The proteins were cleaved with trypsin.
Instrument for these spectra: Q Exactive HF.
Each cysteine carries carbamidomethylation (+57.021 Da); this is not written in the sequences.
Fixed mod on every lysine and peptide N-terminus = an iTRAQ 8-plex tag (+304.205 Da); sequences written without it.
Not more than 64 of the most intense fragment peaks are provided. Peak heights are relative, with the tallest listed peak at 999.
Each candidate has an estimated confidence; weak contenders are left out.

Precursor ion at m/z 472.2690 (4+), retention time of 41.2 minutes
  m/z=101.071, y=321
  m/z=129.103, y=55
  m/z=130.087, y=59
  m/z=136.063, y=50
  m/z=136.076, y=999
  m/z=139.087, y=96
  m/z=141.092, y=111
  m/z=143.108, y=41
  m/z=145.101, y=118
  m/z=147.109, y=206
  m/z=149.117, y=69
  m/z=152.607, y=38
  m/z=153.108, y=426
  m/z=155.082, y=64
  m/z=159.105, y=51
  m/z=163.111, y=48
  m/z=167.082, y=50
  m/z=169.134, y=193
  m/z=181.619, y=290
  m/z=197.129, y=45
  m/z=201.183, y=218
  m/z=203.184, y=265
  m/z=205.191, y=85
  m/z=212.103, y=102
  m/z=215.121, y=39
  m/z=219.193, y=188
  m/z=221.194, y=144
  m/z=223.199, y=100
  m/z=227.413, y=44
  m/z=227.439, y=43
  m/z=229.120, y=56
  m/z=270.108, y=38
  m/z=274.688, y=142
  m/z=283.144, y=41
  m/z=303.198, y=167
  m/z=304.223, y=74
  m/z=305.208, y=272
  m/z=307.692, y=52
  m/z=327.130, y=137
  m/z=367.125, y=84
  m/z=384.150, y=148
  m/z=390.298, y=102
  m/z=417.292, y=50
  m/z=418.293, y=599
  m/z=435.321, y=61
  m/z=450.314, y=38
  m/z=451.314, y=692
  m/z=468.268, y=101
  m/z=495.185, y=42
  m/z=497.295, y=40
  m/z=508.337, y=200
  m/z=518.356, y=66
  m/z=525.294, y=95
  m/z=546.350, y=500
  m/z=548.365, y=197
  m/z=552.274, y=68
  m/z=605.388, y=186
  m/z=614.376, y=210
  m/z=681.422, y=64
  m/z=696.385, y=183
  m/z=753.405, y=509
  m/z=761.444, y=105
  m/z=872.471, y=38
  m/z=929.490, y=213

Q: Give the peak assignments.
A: 136.076 Imm-Y | 451.314 y1 | 418.293 b1 | 546.350 b2 | 101.071 Imm-Q | 305.208 cleaved tag | 929.490 b6 | 614.376 y2 | 384.150 internal PNDG | 761.444 y3 | 390.298 a1 | 518.356 a2 | 307.692 y2^2 | 270.108 internal DGP | 872.471 b5

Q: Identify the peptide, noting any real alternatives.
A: IQPNDGPVFYK, probability 0.99